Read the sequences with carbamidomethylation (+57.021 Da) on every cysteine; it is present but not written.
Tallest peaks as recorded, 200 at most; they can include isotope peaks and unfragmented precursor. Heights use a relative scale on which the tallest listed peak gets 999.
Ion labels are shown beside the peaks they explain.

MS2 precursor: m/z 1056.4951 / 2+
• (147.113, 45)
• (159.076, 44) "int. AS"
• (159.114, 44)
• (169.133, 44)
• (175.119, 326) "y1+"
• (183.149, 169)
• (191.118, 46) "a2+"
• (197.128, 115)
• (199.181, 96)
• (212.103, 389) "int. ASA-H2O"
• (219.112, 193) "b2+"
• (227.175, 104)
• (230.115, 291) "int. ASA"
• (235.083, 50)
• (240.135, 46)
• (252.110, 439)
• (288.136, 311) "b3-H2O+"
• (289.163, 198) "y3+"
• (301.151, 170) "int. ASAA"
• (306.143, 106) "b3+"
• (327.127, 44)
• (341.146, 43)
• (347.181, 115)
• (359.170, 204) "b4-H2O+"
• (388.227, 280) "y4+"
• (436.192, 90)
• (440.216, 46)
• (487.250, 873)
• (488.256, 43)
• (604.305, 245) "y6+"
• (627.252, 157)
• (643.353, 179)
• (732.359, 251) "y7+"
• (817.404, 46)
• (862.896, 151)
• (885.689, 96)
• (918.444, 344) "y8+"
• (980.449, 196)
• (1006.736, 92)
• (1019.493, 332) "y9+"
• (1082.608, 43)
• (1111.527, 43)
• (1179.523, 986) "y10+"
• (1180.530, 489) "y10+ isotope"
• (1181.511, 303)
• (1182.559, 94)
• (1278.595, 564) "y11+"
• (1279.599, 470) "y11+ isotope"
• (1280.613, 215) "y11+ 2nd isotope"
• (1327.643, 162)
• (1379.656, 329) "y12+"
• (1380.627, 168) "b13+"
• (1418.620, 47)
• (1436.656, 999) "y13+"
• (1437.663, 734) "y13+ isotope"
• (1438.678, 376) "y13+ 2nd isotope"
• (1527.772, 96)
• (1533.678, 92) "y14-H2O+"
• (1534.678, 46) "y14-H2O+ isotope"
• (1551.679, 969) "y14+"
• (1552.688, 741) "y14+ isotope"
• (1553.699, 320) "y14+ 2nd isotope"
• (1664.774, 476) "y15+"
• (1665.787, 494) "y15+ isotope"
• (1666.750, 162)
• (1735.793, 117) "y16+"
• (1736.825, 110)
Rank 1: FASAALDGTVCTWQSEVGGR (prob. 0.99)
Mass error: +0.7 ppm; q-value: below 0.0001

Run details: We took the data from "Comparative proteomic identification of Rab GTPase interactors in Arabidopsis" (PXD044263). The sample under study is from Arabidopsis thaliana. Sample details: strain: Col-0; material: roots; treatment: naphthyl acetic acid; dose: 5 µM; time: 3 days after treatment (17 days growth); medium: 0.3x Murashige and Skoog, 1% sucrose, liquid; extract: anti-GFP co-immunoprecipitation of crosslinked microsomes. The proteins underwent trypsin digestion. For these measurements the instrument was Q Exactive.